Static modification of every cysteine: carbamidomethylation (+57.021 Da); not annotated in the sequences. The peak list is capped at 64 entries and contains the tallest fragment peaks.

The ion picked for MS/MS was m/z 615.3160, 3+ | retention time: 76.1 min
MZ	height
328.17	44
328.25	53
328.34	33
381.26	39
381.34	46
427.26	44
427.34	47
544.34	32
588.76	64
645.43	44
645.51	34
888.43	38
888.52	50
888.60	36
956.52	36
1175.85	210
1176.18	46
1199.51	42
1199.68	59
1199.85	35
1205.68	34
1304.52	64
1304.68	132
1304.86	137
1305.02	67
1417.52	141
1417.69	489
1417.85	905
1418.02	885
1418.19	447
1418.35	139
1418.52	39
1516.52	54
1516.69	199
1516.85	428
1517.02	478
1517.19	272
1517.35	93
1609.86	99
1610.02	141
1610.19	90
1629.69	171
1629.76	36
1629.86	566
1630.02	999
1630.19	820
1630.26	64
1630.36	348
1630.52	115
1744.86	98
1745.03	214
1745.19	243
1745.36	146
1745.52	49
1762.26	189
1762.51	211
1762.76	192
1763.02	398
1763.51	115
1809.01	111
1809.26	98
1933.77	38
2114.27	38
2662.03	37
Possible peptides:
  VDLVIESTGFYTDKEK (fairly high, 90%)
Mods: none; Precursor mass error: +0.6 ppm; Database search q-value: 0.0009; Protein: Glyceraldehyde-3-phosphate dehydrogenase (gap, A0AAE2EJ88); Precursor neutral mass: 1842.926 Da; Residues whose order the peaks leave open: S7-K16
Interpreted peaks:
* 328.25 = b3
* 427.34 = b4
* 544.34 = y14^3
* 588.76 = y10^2
* 1175.85 = y10
* 1304.86 = y11
* 1417.85 = y12
* 1517.02 = y13
* 1630.02 = y14
* 1745.19 = y15

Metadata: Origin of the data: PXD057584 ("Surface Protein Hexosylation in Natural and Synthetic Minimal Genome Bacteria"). Species in the dataset: Mycoplasmoides genitalium G37 and Mycoplasma mycoides subsp. capri str. GM12. The study tests whether the surface protein hexosylation system, which uses hexoses cleaved from exogenous oligosaccharides, is conserved in minimal-genome mycoplasmas, including the synthetic minimal bacterium JCVI-Syn3A. Membrane-enriched proteins were digested and analysed by LC-MS/MS to find hexosylated peptides and sites. Sample details: strain: JCVI-Syn3A; material: membrane-enriched cell fraction; genotype: synthetic minimal genome; medium: SP4 medium with 3 mg/mL maltose; time: stationary phase; extract: trypsin/Lys-C digest, C18 cleanup. The sample was digested using trypsin. Instrument: LTQ Orbitrap Velos Pro. MS2 resolution: low (0.5 m/z tolerance).